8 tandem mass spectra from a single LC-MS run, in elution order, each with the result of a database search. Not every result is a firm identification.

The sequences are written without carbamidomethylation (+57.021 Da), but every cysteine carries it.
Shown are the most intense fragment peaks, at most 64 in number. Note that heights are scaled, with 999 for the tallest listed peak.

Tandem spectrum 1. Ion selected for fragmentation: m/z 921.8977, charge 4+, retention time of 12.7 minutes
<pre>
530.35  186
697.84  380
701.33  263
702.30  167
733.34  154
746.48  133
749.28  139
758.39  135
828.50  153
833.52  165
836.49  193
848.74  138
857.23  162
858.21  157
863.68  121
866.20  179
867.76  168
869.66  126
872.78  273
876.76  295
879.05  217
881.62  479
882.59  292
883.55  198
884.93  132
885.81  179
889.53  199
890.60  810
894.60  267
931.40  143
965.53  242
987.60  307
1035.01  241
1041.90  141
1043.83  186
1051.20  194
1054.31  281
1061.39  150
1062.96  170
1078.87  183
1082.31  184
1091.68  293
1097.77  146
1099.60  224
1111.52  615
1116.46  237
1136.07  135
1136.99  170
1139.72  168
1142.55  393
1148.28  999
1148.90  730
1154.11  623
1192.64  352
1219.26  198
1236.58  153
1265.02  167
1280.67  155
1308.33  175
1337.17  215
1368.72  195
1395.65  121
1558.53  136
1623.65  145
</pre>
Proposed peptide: SHQSSYGQHGSGSSQSSGYGQHGSSSGQTFGFGQHR as its M+1 isotope (confidence 85%)
Observed mass: 3683.562 Da (M+1 peak)
Marked peaks:
<pre>
530.35  186 "unassigned"
697.84  380 "unassigned"
701.33  263 "y(6)"
702.30  167 "unassigned"
733.34  154 "unassigned"
746.48  133 "unassigned"
749.28  139 "unassigned"
758.39  135 "b(15)^2"
828.50  153 "unassigned"
833.52  165 "unassigned"
836.49  193 "unassigned"
848.74  138 "unassigned"
857.23  162 "unassigned"
858.21  157 "unassigned"
863.68  121 "unassigned"
866.20  179 "unassigned"
867.76  168 "unassigned"
869.66  126 "unassigned"
872.78  273 "unassigned"
876.76  295 "unassigned"
879.05  217 "unassigned"
881.62  479 "unassigned"
882.59  292 "unassigned"
883.55  198 "unassigned"
884.93  132 "unassigned"
885.81  179 "unassigned"
889.53  199 "unassigned"
890.60  810 "unassigned"
894.60  267 "unassigned"
931.40  143 "unassigned"
965.53  242 "unassigned"
987.60  307 "unassigned"
1035.01  241 "unassigned"
1041.90  141 "y(20)^2"
1043.83  186 "unassigned"
1051.20  194 "unassigned"
1054.31  281 "unassigned"
1061.39  150 "unassigned"
1062.96  170 "unassigned"
1078.87  183 "unassigned"
1082.31  184 "y(32)^3 or b(33)^3"
1091.68  293 "unassigned"
1097.77  146 "unassigned"
1099.60  224 "unassigned"
1111.52  615 "y(33)^3"
1116.46  237 "b(22)^2 or y(10)-H2O"
1136.07  135 "b(23)-H2O^2"
1136.99  170 "unassigned"
1139.72  168 "unassigned"
1142.55  393 "unassigned"
1148.28  999 "unassigned"
1148.90  730 "y(22)^2"
1154.11  623 "y(34)^3"
1192.64  352 "y(23)^2"
1219.26  198 "unassigned"
1236.58  153 "unassigned"
1265.02  167 "y(25)^2"
1280.67  155 "unassigned"
1308.33  175 "y(26)^2"
1337.17  215 "unassigned"
1368.72  195 "unassigned"
1395.65  121 "y(13)"
1558.53  136 "unassigned"
1623.65  145 "unassigned"
</pre>

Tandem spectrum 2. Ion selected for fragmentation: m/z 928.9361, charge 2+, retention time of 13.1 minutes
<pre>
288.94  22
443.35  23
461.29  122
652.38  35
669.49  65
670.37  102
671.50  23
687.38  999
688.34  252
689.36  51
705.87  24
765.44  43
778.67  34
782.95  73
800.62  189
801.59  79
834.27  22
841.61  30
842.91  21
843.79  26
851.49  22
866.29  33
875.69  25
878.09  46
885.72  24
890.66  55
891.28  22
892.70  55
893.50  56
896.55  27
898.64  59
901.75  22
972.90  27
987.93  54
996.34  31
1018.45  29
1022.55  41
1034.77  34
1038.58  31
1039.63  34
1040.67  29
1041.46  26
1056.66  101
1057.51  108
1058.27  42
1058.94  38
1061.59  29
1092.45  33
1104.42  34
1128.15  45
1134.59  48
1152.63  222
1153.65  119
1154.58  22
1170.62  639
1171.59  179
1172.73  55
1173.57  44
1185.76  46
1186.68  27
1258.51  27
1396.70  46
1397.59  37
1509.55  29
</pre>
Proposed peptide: ATED(-h2o)EGSEQKIPEATNR (confidence 50%) or ATEDEGS(-h2o)EQKIPEATNR (confidence 20%) or ATEDE(-h2o)GSEQKIPEATNR (confidence 10%)
The site of the modification is ambiguous.
Observed mass: 1855.858 Da
Marked peaks under the best match:
<pre>
288.94  22 "unassigned"
443.35  23 "y(4)-H2O"
461.29  122 "y(4)"
652.38  35 "unassigned"
669.49  65 "y(6)-H2O"
670.37  102 "y(6)-NH3"
671.50  23 "y(6)-NH3 isotope"
687.38  999 "y(6)"
688.34  252 "y(6) isotope"
689.36  51 "unassigned"
705.87  24 "unassigned"
765.44  43 "unassigned"
778.67  34 "unassigned"
782.95  73 "unassigned"
800.62  189 "y(7)"
801.59  79 "y(7) isotope"
834.27  22 "unassigned"
841.61  30 "unassigned"
842.91  21 "unassigned"
843.79  26 "unassigned"
851.49  22 "unassigned"
866.29  33 "unassigned"
875.69  25 "unassigned"
878.09  46 "unassigned"
885.72  24 "unassigned"
890.66  55 "unassigned"
891.28  22 "unassigned"
892.70  55 "unassigned"
893.50  56 "y(16)^2"
896.55  27 "unassigned"
898.64  59 "unassigned"
901.75  22 "unassigned"
972.90  27 "unassigned"
987.93  54 "unassigned"
996.34  31 "unassigned"
1018.45  29 "unassigned"
1022.55  41 "unassigned"
1034.77  34 "unassigned"
1038.58  31 "y(9)-H2O"
1039.63  34 "unassigned"
1040.67  29 "unassigned"
1041.46  26 "unassigned"
1056.66  101 "y(9)"
1057.51  108 "b(10)"
1058.27  42 "unassigned"
1058.94  38 "unassigned"
1061.59  29 "unassigned"
1092.45  33 "unassigned"
1104.42  34 "unassigned"
1128.15  45 "unassigned"
1134.59  48 "unassigned"
1152.63  222 "b(11)-H2O"
1153.65  119 "b(11)-H2O isotope"
1154.58  22 "unassigned"
1170.62  639 "b(11)"
1171.59  179 "b(11) isotope"
1172.73  55 "unassigned"
1173.57  44 "unassigned"
1185.76  46 "y(10)"
1186.68  27 "y(10) isotope"
1258.51  27 "unassigned"
1396.70  46 "b(13)"
1397.59  37 "b(13) isotope"
1509.55  29 "unassigned"
</pre>

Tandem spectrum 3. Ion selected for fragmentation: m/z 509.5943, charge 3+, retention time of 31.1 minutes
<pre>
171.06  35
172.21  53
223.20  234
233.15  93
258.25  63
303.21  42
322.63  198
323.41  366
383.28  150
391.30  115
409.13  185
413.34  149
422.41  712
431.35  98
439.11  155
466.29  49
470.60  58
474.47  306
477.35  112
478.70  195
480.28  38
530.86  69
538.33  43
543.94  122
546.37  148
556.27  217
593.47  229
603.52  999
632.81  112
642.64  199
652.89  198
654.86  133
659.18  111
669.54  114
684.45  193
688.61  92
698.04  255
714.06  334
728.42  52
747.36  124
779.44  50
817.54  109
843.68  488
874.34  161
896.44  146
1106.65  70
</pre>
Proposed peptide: (fo)-GHVSFKPSLDQQR (confidence 90%)
Observed mass: 1525.761 Da
Marked peaks:
<pre>
171.06  35 "unassigned"
172.21  53 "unassigned"
223.20  234 "b(2)"
233.15  93 "unassigned"
258.25  63 "unassigned"
303.21  42 "y(2)"
322.63  198 "unassigned"
323.41  366 "unassigned"
383.28  150 "unassigned"
391.30  115 "b(7)^2 or b(4)-H2O"
409.13  185 "b(4) or b(11)^3"
413.34  149 "y(3)-H2O or y(7)-H2O^2"
422.41  712 "y(7)^2"
431.35  98 "y(3)"
439.11  155 "unassigned"
466.29  49 "unassigned"
470.60  58 "unassigned"
474.47  306 "unassigned"
477.35  112 "y(8)-H2O^2"
478.70  195 "unassigned"
480.28  38 "unassigned"
530.86  69 "unassigned"
538.33  43 "b(5)-H2O"
543.94  122 "unassigned"
546.37  148 "y(4)"
556.27  217 "b(5)"
593.47  229 "unassigned"
603.52  999 "y(10)^2"
632.81  112 "unassigned"
642.64  199 "unassigned"
652.89  198 "y(11)^2"
654.86  133 "unassigned"
659.18  111 "unassigned"
669.54  114 "unassigned"
684.45  193 "b(6)"
688.61  92 "unassigned"
698.04  255 "unassigned"
714.06  334 "unassigned"
728.42  52 "y(6)-H2O"
747.36  124 "unassigned"
779.44  50 "unassigned"
817.54  109 "unassigned"
843.68  488 "y(7)"
874.34  161 "unassigned"
896.44  146 "unassigned"
1106.65  70 "unassigned"
</pre>

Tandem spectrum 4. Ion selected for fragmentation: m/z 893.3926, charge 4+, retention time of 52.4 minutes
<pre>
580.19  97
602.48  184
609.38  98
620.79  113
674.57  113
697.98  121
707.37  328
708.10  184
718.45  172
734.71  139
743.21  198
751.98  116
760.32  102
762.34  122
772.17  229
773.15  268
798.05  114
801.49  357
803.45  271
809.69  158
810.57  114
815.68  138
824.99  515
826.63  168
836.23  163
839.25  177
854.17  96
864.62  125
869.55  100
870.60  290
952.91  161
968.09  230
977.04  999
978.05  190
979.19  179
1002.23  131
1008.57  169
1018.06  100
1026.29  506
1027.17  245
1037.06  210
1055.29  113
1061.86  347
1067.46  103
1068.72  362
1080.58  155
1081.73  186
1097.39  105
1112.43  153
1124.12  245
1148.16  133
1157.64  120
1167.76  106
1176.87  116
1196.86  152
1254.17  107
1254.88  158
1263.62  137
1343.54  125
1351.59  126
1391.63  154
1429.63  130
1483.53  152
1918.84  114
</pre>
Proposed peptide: QCRPNGM(ox)WDGETAVCDN(deam)GAGHCPNPGISLGAVR (confidence 80%)
Observed mass: 3569.541 Da
Marked peaks:
<pre>
580.19  97 "unassigned"
602.48  184 "y(6)"
609.38  98 "unassigned"
620.79  113 "y(12)^2"
674.57  113 "b(11)^2"
697.98  121 "unassigned"
707.37  328 "unassigned"
708.10  184 "unassigned"
718.45  172 "unassigned"
734.71  139 "unassigned"
743.21  198 "unassigned"
751.98  116 "unassigned"
760.32  102 "b(13)^2"
762.34  122 "unassigned"
772.17  229 "unassigned"
773.15  268 "unassigned"
798.05  114 "unassigned"
801.49  357 "unassigned"
803.45  271 "unassigned"
809.69  158 "unassigned"
810.57  114 "unassigned"
815.68  138 "unassigned"
824.99  515 "unassigned"
826.63  168 "unassigned"
836.23  163 "unassigned"
839.25  177 "unassigned"
854.17  96 "unassigned"
864.62  125 "unassigned"
869.55  100 "y(9)"
870.60  290 "unassigned"
952.91  161 "b(26)^3"
968.09  230 "y(19)-H2O^2"
977.04  999 "y(19)^2"
978.05  190 "unassigned"
979.19  179 "unassigned"
1002.23  131 "unassigned"
1008.57  169 "unassigned"
1018.06  100 "unassigned"
1026.29  506 "y(20)^2"
1027.17  245 "unassigned"
1037.06  210 "unassigned"
1055.29  113 "unassigned"
1061.86  347 "y(21)^2"
1067.46  103 "unassigned"
1068.72  362 "b(19)^2"
1080.58  155 "y(11)"
1081.73  186 "unassigned"
1097.39  105 "b(20)^2"
1112.43  153 "y(22)^2"
1124.12  245 "unassigned"
1148.16  133 "unassigned"
1157.64  120 "unassigned"
1167.76  106 "unassigned"
1176.87  116 "unassigned"
1196.86  152 "unassigned"
1254.17  107 "y(25)-H2O^2"
1254.88  158 "unassigned"
1263.62  137 "unassigned"
1343.54  125 "unassigned"
1351.59  126 "b(24)^2"
1391.63  154 "unassigned"
1429.63  130 "y(27)^2"
1483.53  152 "unassigned"
1918.84  114 "unassigned"
</pre>

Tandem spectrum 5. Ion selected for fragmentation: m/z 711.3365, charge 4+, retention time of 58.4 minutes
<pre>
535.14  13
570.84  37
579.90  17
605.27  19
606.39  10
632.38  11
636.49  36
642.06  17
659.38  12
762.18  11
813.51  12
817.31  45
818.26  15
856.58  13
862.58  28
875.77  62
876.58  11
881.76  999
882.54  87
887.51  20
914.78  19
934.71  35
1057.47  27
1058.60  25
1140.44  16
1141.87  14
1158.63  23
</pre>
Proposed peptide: NSPCVSVLLDSSTDASEQ(deam)ACVGIYIR (confidence 20%) or N(deam)SPCVSVLLDSSTDASEQACVGIYIR (confidence 10%)
The site of the modification is ambiguous.
Observed mass: 2841.317 Da
Marked peaks under the best match:
<pre>
535.14  13 "unassigned"
570.84  37 "unassigned"
579.90  17 "unassigned"
605.27  19 "unassigned"
606.39  10 "unassigned"
632.38  11 "unassigned"
636.49  36 "unassigned"
642.06  17 "unassigned"
659.38  12 "unassigned"
762.18  11 "unassigned"
813.51  12 "unassigned"
817.31  45 "b(16)^2"
818.26  15 "unassigned"
856.58  13 "unassigned"
862.58  28 "y(7)-H2O"
875.77  62 "unassigned"
876.58  11 "unassigned"
881.76  999 "b(17)^2"
882.54  87 "unassigned"
887.51  20 "unassigned"
914.78  19 "unassigned"
934.71  35 "unassigned"
1057.47  27 "a(10)"
1058.60  25 "unassigned"
1140.44  16 "unassigned"
1141.87  14 "unassigned"
1158.63  23 "unassigned"
</pre>

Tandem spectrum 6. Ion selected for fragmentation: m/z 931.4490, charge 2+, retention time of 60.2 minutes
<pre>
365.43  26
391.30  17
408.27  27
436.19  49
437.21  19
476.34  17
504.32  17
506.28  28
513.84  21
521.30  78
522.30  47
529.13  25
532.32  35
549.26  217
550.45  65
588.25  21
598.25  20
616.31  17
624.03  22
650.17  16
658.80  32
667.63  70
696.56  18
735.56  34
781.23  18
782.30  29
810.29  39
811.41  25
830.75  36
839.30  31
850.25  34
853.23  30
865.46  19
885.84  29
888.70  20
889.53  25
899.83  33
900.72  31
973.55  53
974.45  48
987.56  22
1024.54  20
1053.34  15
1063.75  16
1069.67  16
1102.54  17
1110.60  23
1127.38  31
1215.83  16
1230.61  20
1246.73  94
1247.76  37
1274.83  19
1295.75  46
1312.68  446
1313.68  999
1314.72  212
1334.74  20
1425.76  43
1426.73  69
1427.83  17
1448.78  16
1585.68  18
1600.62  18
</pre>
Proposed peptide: (fo)-EQQDSPGNKDFLQSLK (confidence 40%)
Observed mass: 1860.883 Da
Marked peaks:
<pre>
365.43  26 "unassigned"
391.30  17 "unassigned"
408.27  27 "unassigned"
436.19  49 "unassigned"
437.21  19 "unassigned"
476.34  17 "unassigned"
504.32  17 "unassigned"
506.28  28 "unassigned"
513.84  21 "unassigned"
521.30  78 "unassigned"
522.30  47 "unassigned"
529.13  25 "b(4)"
532.32  35 "unassigned"
549.26  217 "unassigned"
550.45  65 "unassigned"
588.25  21 "unassigned"
598.25  20 "b(5)-H2O"
616.31  17 "unassigned"
624.03  22 "y(11)^2"
650.17  16 "unassigned"
658.80  32 "unassigned"
667.63  70 "y(12)^2"
696.56  18 "unassigned"
735.56  34 "y(6)"
781.23  18 "unassigned"
782.30  29 "unassigned"
810.29  39 "unassigned"
811.41  25 "unassigned"
830.75  36 "unassigned"
839.30  31 "unassigned"
850.25  34 "unassigned"
853.23  30 "unassigned"
865.46  19 "unassigned"
885.84  29 "unassigned"
888.70  20 "unassigned"
889.53  25 "unassigned"
899.83  33 "unassigned"
900.72  31 "unassigned"
973.55  53 "unassigned"
974.45  48 "unassigned"
987.56  22 "unassigned"
1024.54  20 "unassigned"
1053.34  15 "unassigned"
1063.75  16 "unassigned"
1069.67  16 "unassigned"
1102.54  17 "unassigned"
1110.60  23 "b(10)-NH3"
1127.38  31 "b(10)"
1215.83  16 "unassigned"
1230.61  20 "unassigned"
1246.73  94 "y(11)"
1247.76  37 "y(11) isotope"
1274.83  19 "unassigned"
1295.75  46 "unassigned"
1312.68  446 "unassigned"
1313.68  999 "unassigned"
1314.72  212 "unassigned"
1334.74  20 "unassigned"
1425.76  43 "unassigned"
1426.73  69 "unassigned"
1427.83  17 "unassigned"
1448.78  16 "unassigned"
1585.68  18 "unassigned"
1600.62  18 "unassigned"
</pre>

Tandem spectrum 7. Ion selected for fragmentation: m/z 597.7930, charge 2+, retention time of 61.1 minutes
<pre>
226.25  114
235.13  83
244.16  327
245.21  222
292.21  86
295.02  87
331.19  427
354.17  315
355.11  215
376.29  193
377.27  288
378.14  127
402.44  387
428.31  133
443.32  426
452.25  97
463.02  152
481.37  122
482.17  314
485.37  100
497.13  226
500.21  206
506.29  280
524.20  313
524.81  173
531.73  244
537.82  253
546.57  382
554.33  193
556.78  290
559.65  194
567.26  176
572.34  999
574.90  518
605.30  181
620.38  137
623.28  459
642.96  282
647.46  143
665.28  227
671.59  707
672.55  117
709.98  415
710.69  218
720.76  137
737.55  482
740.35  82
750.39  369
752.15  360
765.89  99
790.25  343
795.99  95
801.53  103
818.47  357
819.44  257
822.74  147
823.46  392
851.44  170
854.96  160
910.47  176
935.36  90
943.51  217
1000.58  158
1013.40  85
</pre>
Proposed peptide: (fo)-QGYFVEAQPK (confidence 90%)
Observed mass: 1193.571 Da
Marked peaks:
<pre>
226.25  114 "y(2)-H2O"
235.13  83 "unassigned"
244.16  327 "y(2)"
245.21  222 "unassigned"
292.21  86 "unassigned"
295.02  87 "unassigned"
331.19  427 "unassigned"
354.17  315 "y(3)-H2O"
355.11  215 "unassigned"
376.29  193 "unassigned"
377.27  288 "b(3)"
378.14  127 "unassigned"
402.44  387 "unassigned"
428.31  133 "unassigned"
443.32  426 "y(4)"
452.25  97 "unassigned"
463.02  152 "unassigned"
481.37  122 "unassigned"
482.17  314 "unassigned"
485.37  100 "unassigned"
497.13  226 "unassigned"
500.21  206 "unassigned"
506.29  280 "b(4)-H2O"
524.20  313 "b(4)"
524.81  173 "unassigned"
531.73  244 "unassigned"
537.82  253 "unassigned"
546.57  382 "unassigned"
554.33  193 "y(5)-H2O"
556.78  290 "unassigned"
559.65  194 "unassigned"
567.26  176 "unassigned"
572.34  999 "y(5)"
574.90  518 "unassigned"
605.30  181 "b(5)-H2O"
620.38  137 "unassigned"
623.28  459 "b(5)"
642.96  282 "unassigned"
647.46  143 "unassigned"
665.28  227 "unassigned"
671.59  707 "y(6)"
672.55  117 "y(6) isotope"
709.98  415 "unassigned"
710.69  218 "unassigned"
720.76  137 "unassigned"
737.55  482 "unassigned"
740.35  82 "unassigned"
750.39  369 "unassigned"
752.15  360 "unassigned"
765.89  99 "unassigned"
790.25  343 "unassigned"
795.99  95 "unassigned"
801.53  103 "unassigned"
818.47  357 "y(7)"
819.44  257 "unassigned"
822.74  147 "unassigned"
823.46  392 "b(7)"
851.44  170 "unassigned"
854.96  160 "unassigned"
910.47  176 "unassigned"
935.36  90 "unassigned"
943.51  217 "unassigned"
1000.58  158 "unassigned"
1013.40  85 "unassigned"
</pre>

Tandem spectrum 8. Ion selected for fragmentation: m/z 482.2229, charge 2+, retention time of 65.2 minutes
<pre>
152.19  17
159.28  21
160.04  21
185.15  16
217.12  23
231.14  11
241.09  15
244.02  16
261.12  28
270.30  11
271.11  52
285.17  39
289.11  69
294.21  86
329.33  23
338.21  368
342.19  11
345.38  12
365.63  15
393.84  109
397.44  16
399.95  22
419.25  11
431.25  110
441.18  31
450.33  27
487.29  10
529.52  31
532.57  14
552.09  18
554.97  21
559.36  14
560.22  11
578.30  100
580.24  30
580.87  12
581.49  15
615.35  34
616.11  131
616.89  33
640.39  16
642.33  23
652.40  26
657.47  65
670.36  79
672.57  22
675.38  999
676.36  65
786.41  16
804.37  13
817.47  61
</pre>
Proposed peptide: (fo)-MEPFHFK (confidence 80%)
Observed mass: 962.431 Da
Marked peaks:
<pre>
152.19  17 "unassigned"
159.28  21 "unassigned"
160.04  21 "b(1)"
185.15  16 "unassigned"
217.12  23 "unassigned"
231.14  11 "unassigned"
241.09  15 "unassigned"
244.02  16 "unassigned"
261.12  28 "a(2)"
270.30  11 "unassigned"
271.11  52 "b(2)-H2O"
285.17  39 "unassigned"
289.11  69 "b(2)"
294.21  86 "y(2)"
329.33  23 "unassigned"
338.21  368 "y(5)^2"
342.19  11 "unassigned"
345.38  12 "unassigned"
365.63  15 "unassigned"
393.84  109 "y(6)-H2O^2"
397.44  16 "unassigned"
399.95  22 "unassigned"
419.25  11 "unassigned"
431.25  110 "y(3)"
441.18  31 "unassigned"
450.33  27 "unassigned"
487.29  10 "unassigned"
529.52  31 "unassigned"
532.57  14 "unassigned"
552.09  18 "unassigned"
554.97  21 "unassigned"
559.36  14 "unassigned"
560.22  11 "unassigned"
578.30  100 "y(4)"
580.24  30 "unassigned"
580.87  12 "unassigned"
581.49  15 "unassigned"
615.35  34 "unassigned"
616.11  131 "unassigned"
616.89  33 "unassigned"
640.39  16 "unassigned"
642.33  23 "a(5)"
652.40  26 "b(5)-H2O"
657.47  65 "unassigned"
670.36  79 "b(5)"
672.57  22 "unassigned"
675.38  999 "y(5)"
676.36  65 "y(5) isotope"
786.41  16 "unassigned"
804.37  13 "unassigned"
817.47  61 "b(6)"
</pre>

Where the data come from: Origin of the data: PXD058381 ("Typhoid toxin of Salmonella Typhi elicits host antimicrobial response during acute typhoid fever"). The sample was prepared from Homo sapiens. The digesting enzyme was trypsin. The mass spectrometer used was LTQ Orbitrap Elite, with CID as the fragmentation method. Fragment masses are of low resolution, good to about 0.5 m/z.